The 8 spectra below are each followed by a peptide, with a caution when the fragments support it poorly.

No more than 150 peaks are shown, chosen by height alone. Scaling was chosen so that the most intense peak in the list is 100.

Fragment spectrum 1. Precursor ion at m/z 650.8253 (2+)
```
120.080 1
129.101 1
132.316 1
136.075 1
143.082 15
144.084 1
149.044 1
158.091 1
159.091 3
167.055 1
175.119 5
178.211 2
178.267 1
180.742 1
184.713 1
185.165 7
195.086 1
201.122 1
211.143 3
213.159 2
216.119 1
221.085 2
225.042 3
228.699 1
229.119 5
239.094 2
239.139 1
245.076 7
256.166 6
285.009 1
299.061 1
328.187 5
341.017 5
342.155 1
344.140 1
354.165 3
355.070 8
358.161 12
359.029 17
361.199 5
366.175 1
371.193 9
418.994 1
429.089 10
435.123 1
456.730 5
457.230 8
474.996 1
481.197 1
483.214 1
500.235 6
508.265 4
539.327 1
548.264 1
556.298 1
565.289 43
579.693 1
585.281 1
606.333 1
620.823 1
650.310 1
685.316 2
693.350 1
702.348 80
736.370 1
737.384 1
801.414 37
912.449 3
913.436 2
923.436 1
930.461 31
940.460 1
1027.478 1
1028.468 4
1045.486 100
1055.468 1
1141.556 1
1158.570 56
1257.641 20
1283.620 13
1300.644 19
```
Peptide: [+43.0058]-VIDEVHGFWR [favoured, 80%]
Measured neutral mass: 1299.636 Da
Peak labels:
m/z 120.080: imm. F
m/z 143.082: b(1)
m/z 144.084: b(1) isotope
m/z 158.091: y(1)-NH3
m/z 159.091: imm. W
m/z 175.119: y(1)
m/z 195.086: int. HG
m/z 201.122: int. ID-CO
m/z 229.119: int. ID
m/z 245.076: int. DE
m/z 256.166: b(2)
m/z 342.155: int. HGF
m/z 358.161: int. IDE
m/z 361.199: y(2)
m/z 366.175: int. EVH
m/z 371.193: b(3)
m/z 456.730: y(7)-H2O^2+
m/z 457.230: int. IDEV
m/z 500.235: b(4)
m/z 508.265: y(3)
m/z 548.264: y(4)-NH3
m/z 565.289: y(4)
m/z 685.316: y(5)-NH3
m/z 702.348: y(5)
m/z 736.370: b(6)
m/z 801.414: y(6)
m/z 912.449: y(7)-H2O
m/z 913.436: y(7)-NH3
m/z 930.461: y(7)
m/z 940.460: b(8)
m/z 1027.478: y(8)-H2O
m/z 1028.468: y(8)-NH3
m/z 1045.486: y(8)
m/z 1158.570: y(9)
m/z 1300.644: precursor

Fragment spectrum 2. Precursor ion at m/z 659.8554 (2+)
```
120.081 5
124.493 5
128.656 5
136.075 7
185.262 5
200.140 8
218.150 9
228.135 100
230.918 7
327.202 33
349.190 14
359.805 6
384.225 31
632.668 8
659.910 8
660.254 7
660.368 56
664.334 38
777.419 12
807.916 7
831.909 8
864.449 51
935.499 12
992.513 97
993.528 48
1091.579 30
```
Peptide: [+43.0058]-AIVGASLSDIMAK [probable, 90%]
Theoretical neutral mass: 1317.6962 Da | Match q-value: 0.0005 | Measured neutral mass: 1317.696 Da
Peak labels:
m/z 200.140: a(2)
m/z 218.150: y(2)
m/z 228.135: b(2)
m/z 327.202: b(3)
m/z 349.190: y(3)
m/z 384.225: b(4)
m/z 664.334: y(6)
m/z 777.419: y(7)
m/z 864.449: y(8)
m/z 992.513: y(10)
m/z 1091.579: y(11)

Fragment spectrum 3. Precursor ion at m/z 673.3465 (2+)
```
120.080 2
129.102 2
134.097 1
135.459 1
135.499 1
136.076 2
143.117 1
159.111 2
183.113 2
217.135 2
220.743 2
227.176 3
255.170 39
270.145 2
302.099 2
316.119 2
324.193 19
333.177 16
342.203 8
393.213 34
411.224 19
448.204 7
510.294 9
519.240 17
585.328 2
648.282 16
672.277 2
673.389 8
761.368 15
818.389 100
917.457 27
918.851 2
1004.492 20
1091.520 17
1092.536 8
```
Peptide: [+27.9949]-ILSSVGIEADGEK [favoured, 80%]
Measured neutral mass: 1344.678 Da
Peak labels:
m/z 129.102: y(1)-H2O
m/z 227.176: a(2)
m/z 255.170: b(2)
m/z 302.099: int. DGE
m/z 324.193: b(3)-H2O
m/z 333.177: y(3)
m/z 342.203: b(3)
m/z 411.224: b(4)-H2O
m/z 448.204: y(4)
m/z 510.294: b(5)-H2O
m/z 519.240: y(5)
m/z 585.328: b(6)
m/z 648.282: y(6)
m/z 761.368: y(7)
m/z 818.389: y(8)
m/z 917.457: y(9)
m/z 1004.492: y(10)
m/z 1091.520: y(11)

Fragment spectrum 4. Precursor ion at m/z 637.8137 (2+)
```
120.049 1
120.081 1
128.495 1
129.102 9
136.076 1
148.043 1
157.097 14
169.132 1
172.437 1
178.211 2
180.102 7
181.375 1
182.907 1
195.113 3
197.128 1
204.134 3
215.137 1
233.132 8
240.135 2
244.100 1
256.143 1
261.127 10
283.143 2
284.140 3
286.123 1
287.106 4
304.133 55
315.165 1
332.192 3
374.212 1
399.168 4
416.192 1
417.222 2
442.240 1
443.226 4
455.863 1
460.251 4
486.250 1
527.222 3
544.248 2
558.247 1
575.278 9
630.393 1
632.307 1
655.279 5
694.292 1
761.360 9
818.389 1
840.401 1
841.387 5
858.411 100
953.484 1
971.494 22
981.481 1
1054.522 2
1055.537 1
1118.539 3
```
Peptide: [+43.0058]-IM[+15.9949]LPWDQQGK [favoured, 80%]
Measured neutral mass: 1273.613 Da
Peak labels:
m/z 129.102: a(1)
m/z 157.097: b(1)
m/z 204.134: y(2)
m/z 233.132: int. M[+15.9949]L-CO
m/z 240.135: b(2)-CH4SO
m/z 256.143: int. PW-CO
m/z 261.127: int. M[+15.9949]L
m/z 284.140: int. PW
m/z 286.123: b(2)-H2O
m/z 304.133: b(2)
m/z 315.165: y(3)-NH3
m/z 332.192: y(3)
m/z 399.168: int. PWD
m/z 442.240: y(4)-H2O
m/z 443.226: y(4)-NH3
m/z 460.251: y(4)
m/z 486.250: y(8)^2+
m/z 527.222: int. PWDQ
m/z 558.247: y(5)-NH3
m/z 575.278: y(5)
m/z 655.279: int. PWDQQ
m/z 761.360: y(6)
m/z 840.401: y(7)-H2O
m/z 841.387: y(7)-NH3
m/z 858.411: y(7)
m/z 953.484: y(8)-H2O
m/z 971.494: y(8)
m/z 1118.539: y(9)

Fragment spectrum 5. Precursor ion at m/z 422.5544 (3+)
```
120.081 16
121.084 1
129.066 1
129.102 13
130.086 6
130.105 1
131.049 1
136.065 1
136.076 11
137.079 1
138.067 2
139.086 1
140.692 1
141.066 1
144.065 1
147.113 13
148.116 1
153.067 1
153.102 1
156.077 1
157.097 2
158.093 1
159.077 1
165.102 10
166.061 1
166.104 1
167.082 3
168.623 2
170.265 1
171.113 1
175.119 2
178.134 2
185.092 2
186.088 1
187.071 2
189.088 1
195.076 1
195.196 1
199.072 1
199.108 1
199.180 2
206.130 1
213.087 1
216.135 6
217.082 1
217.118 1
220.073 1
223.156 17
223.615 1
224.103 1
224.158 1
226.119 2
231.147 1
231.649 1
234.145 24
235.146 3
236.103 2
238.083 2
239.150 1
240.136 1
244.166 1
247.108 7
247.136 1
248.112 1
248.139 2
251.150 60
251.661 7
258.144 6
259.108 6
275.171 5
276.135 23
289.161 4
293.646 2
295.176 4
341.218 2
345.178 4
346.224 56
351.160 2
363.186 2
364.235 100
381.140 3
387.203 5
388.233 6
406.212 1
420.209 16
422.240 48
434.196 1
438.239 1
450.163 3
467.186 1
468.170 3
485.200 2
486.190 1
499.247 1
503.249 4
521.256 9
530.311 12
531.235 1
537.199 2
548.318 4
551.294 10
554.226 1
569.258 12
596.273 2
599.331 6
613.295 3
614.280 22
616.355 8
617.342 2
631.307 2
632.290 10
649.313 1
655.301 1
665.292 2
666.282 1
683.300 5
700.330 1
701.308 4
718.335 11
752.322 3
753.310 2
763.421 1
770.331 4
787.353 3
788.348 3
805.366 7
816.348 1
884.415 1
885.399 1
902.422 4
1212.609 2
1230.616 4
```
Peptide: HLIPSS[-18.0106]QTGESK [favoured, 75%]; alternatively HLIPSSQT[-18.0106]GESK [outside chance, 10%]
Same sequence; the site is what is uncertain.
Measured neutral mass: 1264.641 Da
Peak labels, assuming the first:
m/z 129.102: y(1)-H2O
m/z 130.086: y(1)-NH3
m/z 130.105: y(1)-H2O isotope
m/z 141.066: int. TG-H2O
m/z 147.113: y(1)
m/z 148.116: y(1) isotope
m/z 157.097: int. PS-CO
m/z 159.077: int. TG
m/z 167.082: int. PS-H2O
m/z 185.092: int. PS
m/z 187.071: int. GE
m/z 189.088: int. ES-CO
m/z 199.072: int. ES-H2O
m/z 216.135: y(2)-H2O
m/z 217.082: int. ES
m/z 217.118: y(2)-NH3
m/z 223.156: a(2)
m/z 224.158: a(2) isotope
m/z 231.147: b(4)^2+
m/z 234.145: y(2)
m/z 235.146: y(2) isotope
m/z 251.150: b(2)
m/z 345.178: y(3)-H2O
m/z 346.224: b(3)-H2O
m/z 351.160: y(7)-NH3^2+
m/z 363.186: y(3)
m/z 364.235: b(3)
m/z 420.209: y(4)
m/z 499.247: y(10)-H2O^2+
m/z 503.249: y(5)-H2O
m/z 521.256: y(5)
m/z 530.311: b(5)-H2O
m/z 548.318: b(5)
m/z 599.331: b(6)-H2O
m/z 617.342: b(6)
m/z 631.307: y(6)-H2O
m/z 632.290: y(6)-NH3
m/z 649.313: y(6)
m/z 700.330: y(7)-H2O
m/z 701.308: y(7)-NH3
m/z 718.335: y(7)
m/z 787.353: y(8)-H2O
m/z 788.348: y(8)-NH3
m/z 805.366: y(8)
m/z 884.415: y(9)-H2O
m/z 885.399: y(9)-NH3
m/z 902.422: y(9)

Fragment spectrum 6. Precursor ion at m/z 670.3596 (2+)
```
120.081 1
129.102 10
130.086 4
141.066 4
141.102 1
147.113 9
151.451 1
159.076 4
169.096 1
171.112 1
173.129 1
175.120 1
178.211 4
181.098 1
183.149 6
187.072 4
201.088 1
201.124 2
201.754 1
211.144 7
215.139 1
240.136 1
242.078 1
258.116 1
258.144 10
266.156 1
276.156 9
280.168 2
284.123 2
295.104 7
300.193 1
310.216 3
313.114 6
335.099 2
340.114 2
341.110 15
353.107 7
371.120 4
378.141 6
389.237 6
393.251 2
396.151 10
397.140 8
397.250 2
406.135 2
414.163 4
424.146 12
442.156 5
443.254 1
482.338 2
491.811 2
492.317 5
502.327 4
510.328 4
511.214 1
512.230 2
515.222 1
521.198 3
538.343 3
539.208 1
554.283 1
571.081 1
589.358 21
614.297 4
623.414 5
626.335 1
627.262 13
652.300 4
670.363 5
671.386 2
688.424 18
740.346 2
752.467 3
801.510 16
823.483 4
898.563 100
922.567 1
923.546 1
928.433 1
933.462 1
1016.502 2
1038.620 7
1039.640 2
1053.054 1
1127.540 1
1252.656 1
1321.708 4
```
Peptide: ADD[-18.0106]GTPLVSLLEK [uncertain, 45%]; alternatively ADDGT[-18.0106]PLVSLLEK [uncertain, 40%]
Same sequence; the site is what is uncertain.
Organism: Trichoplusia ni | Measured neutral mass: 1338.705 Da
Peak labels, assuming the first:
m/z 129.102: y(1)-H2O
m/z 130.086: y(1)-NH3
m/z 147.113: y(1)
m/z 159.076: a(2)
m/z 173.129: int. SL-CO
m/z 183.149: int. PL-CO
m/z 187.072: b(2)
m/z 201.124: int. SL
m/z 211.144: int. PL
m/z 258.144: y(2)-H2O
m/z 276.156: y(2)
m/z 300.193: int. LVS
m/z 313.114: a(4)
m/z 341.110: b(4)
m/z 371.120: int. DD[-18.0106]GT
m/z 389.237: y(3)
m/z 414.163: a(5)
m/z 424.146: b(5)-H2O
m/z 442.156: b(5)
m/z 443.254: int. SLLE
m/z 502.327: y(4)
m/z 510.328: int. PLVSL
m/z 511.214: a(6)
m/z 521.198: b(6)-H2O
m/z 539.208: b(6)
m/z 589.358: y(5)
m/z 623.414: int. PLVSLL
m/z 652.300: b(7)
m/z 670.363: precursor^2+
m/z 688.424: y(6)
m/z 801.510: y(7)
m/z 898.563: y(8)
m/z 933.462: b(10)-H2O
m/z 1038.620: y(10)-H2O

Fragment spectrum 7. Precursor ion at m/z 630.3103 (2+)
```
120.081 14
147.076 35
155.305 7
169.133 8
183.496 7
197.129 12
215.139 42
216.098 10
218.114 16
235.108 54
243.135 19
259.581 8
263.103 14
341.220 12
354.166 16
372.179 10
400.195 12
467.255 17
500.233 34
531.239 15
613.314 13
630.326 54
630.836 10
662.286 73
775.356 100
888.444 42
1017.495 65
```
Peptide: ELEILMMQN[-17.0265]R [uncertain, 55%]; alternatively ELEILMMQ[-17.0265]NR [outside chance, 20%]
Same sequence; the site is what is uncertain.
Measured neutral mass: 1258.606 Da
Peak labels, assuming the first:
m/z 215.139: a(2)
m/z 243.135: b(2)
m/z 354.166: b(3)-H2O
m/z 372.179: b(3)
m/z 400.195: y(3)
m/z 467.255: b(4)-H2O
m/z 500.233: y(8)-H2O^2+
m/z 531.239: y(4)
m/z 662.286: y(5)
m/z 775.356: y(6)
m/z 888.444: y(7)
m/z 1017.495: y(8)

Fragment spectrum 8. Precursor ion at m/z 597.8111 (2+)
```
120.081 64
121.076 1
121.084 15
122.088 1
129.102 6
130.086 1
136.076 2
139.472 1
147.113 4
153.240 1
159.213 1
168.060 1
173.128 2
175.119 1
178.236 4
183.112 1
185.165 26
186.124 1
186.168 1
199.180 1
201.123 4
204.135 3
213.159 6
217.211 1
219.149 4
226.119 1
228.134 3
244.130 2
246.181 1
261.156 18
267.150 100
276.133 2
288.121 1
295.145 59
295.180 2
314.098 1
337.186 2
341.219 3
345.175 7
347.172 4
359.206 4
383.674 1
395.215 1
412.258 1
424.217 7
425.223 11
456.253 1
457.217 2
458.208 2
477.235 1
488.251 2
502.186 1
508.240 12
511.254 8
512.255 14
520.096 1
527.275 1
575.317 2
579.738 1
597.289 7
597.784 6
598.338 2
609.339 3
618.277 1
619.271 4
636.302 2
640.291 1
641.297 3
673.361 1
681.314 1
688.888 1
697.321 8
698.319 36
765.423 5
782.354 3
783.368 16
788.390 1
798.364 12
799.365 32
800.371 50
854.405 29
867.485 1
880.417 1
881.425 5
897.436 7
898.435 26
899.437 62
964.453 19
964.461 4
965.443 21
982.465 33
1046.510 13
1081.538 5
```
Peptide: LVQAFQYTD[-18.0106]K [uncertain, 55%]; alternatively LVQAFQYT[-18.0106]DK [outside chance, 30%]
Same sequence; the site is what is uncertain.
Measured neutral mass: 1193.608 Da
Peak labels, assuming the first:
m/z 120.081: imm. F
m/z 121.084: imm. F isotope
m/z 122.088: imm. F 2nd isotope
m/z 129.102: y(1)-H2O
m/z 130.086: y(1)-NH3
m/z 136.076: imm. Y
m/z 147.113: y(1)
m/z 185.165: a(2)
m/z 186.168: a(2) isotope
m/z 213.159: b(2)
m/z 226.119: y(2)-H2O
m/z 244.130: y(2)
m/z 341.219: b(3)
m/z 345.175: y(3)
m/z 347.172: int. QAF
m/z 383.674: y(6)-NH3^2+
m/z 412.258: b(4)
m/z 508.240: y(4)
m/z 619.271: y(5)-NH3
m/z 636.302: y(5)
m/z 783.368: y(6)
m/z 854.405: y(7)
m/z 964.453: y(8)-H2O
m/z 965.443: y(8)-NH3
m/z 982.465: y(8)
m/z 1081.538: y(9)

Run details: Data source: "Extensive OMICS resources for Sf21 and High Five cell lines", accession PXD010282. Species listed for the study: Spodoptera frugiperda and Trichoplusia ni. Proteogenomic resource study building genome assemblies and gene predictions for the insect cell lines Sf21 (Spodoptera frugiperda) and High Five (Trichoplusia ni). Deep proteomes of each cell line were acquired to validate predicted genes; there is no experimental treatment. Protease for the digest: trypsin. Note that fragments of known charge are reported as if singly charged.